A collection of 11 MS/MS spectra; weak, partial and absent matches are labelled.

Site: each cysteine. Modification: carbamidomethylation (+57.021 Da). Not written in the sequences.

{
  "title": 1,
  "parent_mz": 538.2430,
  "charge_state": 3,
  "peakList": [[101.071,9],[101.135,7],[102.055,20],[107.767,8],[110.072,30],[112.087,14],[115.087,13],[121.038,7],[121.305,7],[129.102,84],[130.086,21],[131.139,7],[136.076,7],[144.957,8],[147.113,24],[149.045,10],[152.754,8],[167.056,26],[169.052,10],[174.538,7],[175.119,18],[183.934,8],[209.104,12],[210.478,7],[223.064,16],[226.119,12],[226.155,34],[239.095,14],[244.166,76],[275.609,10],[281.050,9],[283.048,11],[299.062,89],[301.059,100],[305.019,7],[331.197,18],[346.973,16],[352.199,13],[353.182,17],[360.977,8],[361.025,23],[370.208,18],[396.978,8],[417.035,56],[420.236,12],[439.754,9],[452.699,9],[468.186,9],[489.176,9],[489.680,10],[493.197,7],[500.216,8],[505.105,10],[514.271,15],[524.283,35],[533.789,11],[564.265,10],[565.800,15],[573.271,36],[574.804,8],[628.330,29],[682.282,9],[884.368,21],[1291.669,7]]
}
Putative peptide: unidentified

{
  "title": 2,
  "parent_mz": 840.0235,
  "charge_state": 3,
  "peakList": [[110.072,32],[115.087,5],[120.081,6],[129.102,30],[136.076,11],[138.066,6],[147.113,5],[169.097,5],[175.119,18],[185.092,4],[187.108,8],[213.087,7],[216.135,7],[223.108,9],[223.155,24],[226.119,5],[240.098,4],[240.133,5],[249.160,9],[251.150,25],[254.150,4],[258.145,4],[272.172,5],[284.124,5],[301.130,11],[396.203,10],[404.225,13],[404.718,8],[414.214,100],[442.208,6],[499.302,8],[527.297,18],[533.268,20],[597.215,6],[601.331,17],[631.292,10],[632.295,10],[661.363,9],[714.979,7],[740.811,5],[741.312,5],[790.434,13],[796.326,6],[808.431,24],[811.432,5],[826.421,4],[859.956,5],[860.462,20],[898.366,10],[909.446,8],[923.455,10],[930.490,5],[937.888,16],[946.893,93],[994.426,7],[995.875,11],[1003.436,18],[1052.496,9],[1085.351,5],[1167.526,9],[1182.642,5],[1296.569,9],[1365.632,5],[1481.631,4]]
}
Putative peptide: no peptide assigned

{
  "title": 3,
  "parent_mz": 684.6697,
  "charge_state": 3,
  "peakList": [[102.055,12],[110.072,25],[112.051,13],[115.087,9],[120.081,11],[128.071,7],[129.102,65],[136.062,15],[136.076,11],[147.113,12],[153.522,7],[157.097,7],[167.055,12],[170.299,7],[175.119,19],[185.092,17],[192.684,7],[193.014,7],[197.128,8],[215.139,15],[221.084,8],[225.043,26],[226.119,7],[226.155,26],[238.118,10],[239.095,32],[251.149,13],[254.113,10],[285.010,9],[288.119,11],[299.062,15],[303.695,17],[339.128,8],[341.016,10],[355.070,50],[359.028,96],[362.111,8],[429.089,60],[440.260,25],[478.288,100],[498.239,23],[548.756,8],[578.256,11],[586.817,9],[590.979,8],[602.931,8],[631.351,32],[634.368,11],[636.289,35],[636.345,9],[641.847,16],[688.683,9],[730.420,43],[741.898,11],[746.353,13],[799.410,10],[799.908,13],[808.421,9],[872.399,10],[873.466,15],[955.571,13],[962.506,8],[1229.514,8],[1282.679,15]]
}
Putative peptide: no reliable match

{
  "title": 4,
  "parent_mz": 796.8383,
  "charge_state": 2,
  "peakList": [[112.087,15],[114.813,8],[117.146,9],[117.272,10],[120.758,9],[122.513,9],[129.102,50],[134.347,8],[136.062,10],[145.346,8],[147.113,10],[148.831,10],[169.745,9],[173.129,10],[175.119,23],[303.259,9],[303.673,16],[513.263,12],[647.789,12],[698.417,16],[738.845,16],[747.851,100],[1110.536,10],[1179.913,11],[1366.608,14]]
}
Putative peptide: no reliable match

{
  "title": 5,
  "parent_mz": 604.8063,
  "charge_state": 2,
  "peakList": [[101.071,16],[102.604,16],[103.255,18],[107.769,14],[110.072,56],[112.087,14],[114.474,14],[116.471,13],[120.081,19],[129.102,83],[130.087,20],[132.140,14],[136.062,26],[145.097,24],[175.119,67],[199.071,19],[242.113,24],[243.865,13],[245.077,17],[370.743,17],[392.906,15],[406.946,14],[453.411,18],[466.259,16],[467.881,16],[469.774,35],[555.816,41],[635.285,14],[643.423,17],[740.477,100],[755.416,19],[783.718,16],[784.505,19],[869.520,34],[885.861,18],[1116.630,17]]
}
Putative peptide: unassigned

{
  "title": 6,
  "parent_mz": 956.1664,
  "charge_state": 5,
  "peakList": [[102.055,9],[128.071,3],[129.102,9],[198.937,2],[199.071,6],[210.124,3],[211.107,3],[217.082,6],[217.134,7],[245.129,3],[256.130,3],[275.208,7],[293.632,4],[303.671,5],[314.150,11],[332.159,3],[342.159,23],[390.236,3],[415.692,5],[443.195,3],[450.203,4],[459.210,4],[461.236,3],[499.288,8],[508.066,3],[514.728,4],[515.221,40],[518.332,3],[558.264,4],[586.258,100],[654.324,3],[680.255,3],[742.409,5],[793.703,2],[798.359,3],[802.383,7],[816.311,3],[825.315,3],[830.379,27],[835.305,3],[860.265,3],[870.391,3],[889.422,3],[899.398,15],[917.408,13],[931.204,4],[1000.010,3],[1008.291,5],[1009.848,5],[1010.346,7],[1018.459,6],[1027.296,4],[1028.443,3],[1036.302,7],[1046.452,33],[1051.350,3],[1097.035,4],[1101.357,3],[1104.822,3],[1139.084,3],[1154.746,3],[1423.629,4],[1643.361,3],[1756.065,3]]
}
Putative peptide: unknown

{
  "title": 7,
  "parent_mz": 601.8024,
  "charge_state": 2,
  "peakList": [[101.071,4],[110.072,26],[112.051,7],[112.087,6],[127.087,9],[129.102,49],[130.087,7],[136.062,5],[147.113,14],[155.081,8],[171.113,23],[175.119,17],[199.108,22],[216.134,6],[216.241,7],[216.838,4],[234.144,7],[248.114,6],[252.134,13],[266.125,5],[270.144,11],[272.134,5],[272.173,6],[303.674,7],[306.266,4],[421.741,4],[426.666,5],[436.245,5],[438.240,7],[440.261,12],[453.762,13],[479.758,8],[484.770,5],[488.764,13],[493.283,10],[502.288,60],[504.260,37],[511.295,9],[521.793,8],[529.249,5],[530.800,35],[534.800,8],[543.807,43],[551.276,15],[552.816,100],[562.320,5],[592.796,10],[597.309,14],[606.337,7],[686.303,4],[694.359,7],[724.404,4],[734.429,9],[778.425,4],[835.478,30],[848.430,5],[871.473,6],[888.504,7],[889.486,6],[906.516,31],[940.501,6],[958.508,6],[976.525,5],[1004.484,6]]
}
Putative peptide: TPATKRS(+79.97)FSK (prob. 75%); or TPATKRSFS(+79.97)K (prob. 20%)
The fragments leave the site open.
Fragment matches for the first candidate: 112.087 is imm. R-NH3, 129.102 is y1-H2O, 130.087 is y1-NH3, 147.113 is y1, 171.113 is a2, 199.108 is b2, 216.134 is y2-H2O, 234.144 is y2, 252.134 is b3-H2O, 270.144 is b3, 303.674 is y5-H3PO4 2+, 436.245 is b8-H3PO4 2+, 453.762 is y8-H3PO4 2+, 479.758 is b9-H3PO4 2+, 502.288 is y9-H3PO4 2+, 551.276 is y9 2+, 552.816 is precursor-H3PO4 2+, 592.796 is precursor-H2O 2+, 606.337 is y5-H3PO4, 686.303 is y5-H2O, 724.404 is b7-H3PO4, 734.429 is y6-H3PO4, 835.478 is y7-H3PO4, 871.473 is b8-H3PO4, 906.516 is y8-H3PO4, 958.508 is b9-H3PO4, 1004.484 is y8

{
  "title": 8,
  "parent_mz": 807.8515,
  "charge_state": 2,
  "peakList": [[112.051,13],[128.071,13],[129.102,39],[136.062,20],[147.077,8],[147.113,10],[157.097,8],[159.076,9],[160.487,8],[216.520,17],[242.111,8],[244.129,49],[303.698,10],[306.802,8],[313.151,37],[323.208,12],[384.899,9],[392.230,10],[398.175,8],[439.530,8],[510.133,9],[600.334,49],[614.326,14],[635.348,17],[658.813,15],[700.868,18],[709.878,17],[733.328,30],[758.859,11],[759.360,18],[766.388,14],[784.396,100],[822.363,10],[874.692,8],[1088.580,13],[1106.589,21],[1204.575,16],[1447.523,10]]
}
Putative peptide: LSREQST(+79.97)PPKS(+79.97)PQ (prob. 80%); or LSREQS(+79.97)TPPKS(+79.97)PQ (prob. 15%)
The fragments leave the site open.
Fragment matches for the first candidate: 147.077 is y1, 244.129 is y2, 313.151 is y3-H3PO4, 323.208 is internal PPK, 614.326 is b5, 635.348 is y6-H3PO4, 733.328 is y6, 758.859 is precursor-H3PO4 2+, 759.360 is precursor-H3PO4 2+ iso1, 784.396 is b7-H3PO4, 1106.589 is b10-H3PO4, 1204.575 is b10

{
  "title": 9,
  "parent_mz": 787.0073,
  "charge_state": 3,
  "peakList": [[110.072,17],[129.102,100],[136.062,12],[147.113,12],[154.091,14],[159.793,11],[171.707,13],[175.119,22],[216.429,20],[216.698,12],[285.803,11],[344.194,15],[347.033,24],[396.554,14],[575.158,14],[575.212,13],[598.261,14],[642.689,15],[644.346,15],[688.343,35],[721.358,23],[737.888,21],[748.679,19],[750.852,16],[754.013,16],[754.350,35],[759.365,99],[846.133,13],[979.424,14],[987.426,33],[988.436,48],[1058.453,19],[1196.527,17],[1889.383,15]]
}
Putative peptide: no confident match

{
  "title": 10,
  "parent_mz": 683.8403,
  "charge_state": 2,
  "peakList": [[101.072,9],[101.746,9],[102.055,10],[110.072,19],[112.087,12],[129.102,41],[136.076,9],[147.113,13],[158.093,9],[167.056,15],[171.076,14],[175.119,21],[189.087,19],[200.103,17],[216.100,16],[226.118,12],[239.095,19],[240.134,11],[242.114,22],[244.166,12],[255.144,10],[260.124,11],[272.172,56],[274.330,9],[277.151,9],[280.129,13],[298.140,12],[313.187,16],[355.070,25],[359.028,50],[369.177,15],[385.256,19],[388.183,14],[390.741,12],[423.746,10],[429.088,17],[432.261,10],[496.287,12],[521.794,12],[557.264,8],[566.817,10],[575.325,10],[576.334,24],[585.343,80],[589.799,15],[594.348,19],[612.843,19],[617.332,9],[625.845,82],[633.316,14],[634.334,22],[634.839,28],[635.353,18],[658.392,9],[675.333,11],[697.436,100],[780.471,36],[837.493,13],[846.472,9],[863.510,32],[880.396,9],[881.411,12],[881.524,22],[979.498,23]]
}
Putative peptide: TSAQTT(+79.97)PSKIPR (prob. 99%)
Molecular formula: C54H96N17O22P
Calculated monoisotopic mass: 1365.6653 Da
Error: +0.5 ppm
Cleavages seen: 8 of 11
Residues whose order the peaks leave open: T5-T6, P7-K9
Fragment matches: 101.072 is imm. Q, 112.087 is imm. R-NH3, 158.093 is y1-NH3, 171.076 is b2-H2O, 175.119 is y1, 189.087 is b2, 242.114 is b3-H2O, 255.144 is y2-NH3, 260.124 is b3, 272.172 is y2, 313.187 is internal PSK, 385.256 is y3, 388.183 is b4, 390.741 is y7-H3PO4 2+, 589.799 is y10 2+, 633.316 is y11 2+, 675.333 is precursor-NH3 2+, 697.436 is y6, 780.471 is y7-H3PO4, 881.524 is y8-H3PO4, 979.498 is y8

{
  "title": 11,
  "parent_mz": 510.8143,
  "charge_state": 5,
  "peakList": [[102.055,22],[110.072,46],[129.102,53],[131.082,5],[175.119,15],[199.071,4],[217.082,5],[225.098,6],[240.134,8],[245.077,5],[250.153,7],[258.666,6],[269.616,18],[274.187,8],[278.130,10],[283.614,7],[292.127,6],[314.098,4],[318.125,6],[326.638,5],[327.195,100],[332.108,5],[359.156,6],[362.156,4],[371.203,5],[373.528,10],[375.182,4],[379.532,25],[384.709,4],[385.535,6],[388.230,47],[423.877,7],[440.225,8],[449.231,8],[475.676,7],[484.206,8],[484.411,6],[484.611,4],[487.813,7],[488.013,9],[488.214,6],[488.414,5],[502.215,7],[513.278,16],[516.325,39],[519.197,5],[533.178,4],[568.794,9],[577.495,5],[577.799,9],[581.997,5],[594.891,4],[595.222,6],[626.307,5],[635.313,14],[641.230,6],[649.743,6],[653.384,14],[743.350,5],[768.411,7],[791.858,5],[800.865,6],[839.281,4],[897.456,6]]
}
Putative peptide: KDDSHS(+79.97)AEDSEDEKEDHKNVR (prob. 60%); or KDDS(+79.97)HSAEDSEDEKEDHKNVR (prob. 40%)
The fragments leave the site open.
Fragment matches for the first candidate: 102.055 is imm. E, 110.072 is imm. H, 175.119 is y1, 199.071 is internal SE-H2O, 217.082 is internal SE, 225.098 is internal SH, 245.077 is internal ED, 250.153 is y4-NH3 2+, 258.666 is y4 2+, 274.187 is y2, 283.614 is b5-NH3 2+, 292.127 is b5 2+, 314.098 is internal EDS-H2O, 326.638 is b6-H3PO4 2+, 327.195 is y5 2+, 332.108 is internal EDS, 359.156 is b3, 362.156 is b7-H3PO4 2+, 371.203 is y3-NH3, 384.709 is y6 2+, 385.535 is y9 3+, 388.230 is y3, 423.877 is y10 3+, 440.225 is y7-H2O 2+, 449.231 is y7 2+, 502.215 is internal EDEK, 513.278 is y8 2+, 516.325 is y4, 533.178 is b9 2+, 568.794 is y9-H2O 2+, 577.799 is y9 2+, 626.307 is y10-H2O 2+, 635.313 is y10 2+, 649.743 is b12-H3PO4 2+, 653.384 is y5, 743.350 is y12 2+, 768.411 is y6, 791.858 is y13-H2O 2+, 800.865 is y13 2+, 897.456 is y7

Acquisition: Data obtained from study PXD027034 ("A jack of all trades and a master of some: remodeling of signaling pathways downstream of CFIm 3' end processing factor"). Source organism: Homo sapiens. Urea lysis, reduction and alkylation, Lys-C/trypsin digestion, C18 desalting, TMT 6-plex labelling, IMAC phosphopeptide enrichment; nano-LC C18 90 min gradient, Q Exactive HF, top-10 data-dependent acquisition. Acquisition instrument: Q Exactive HF.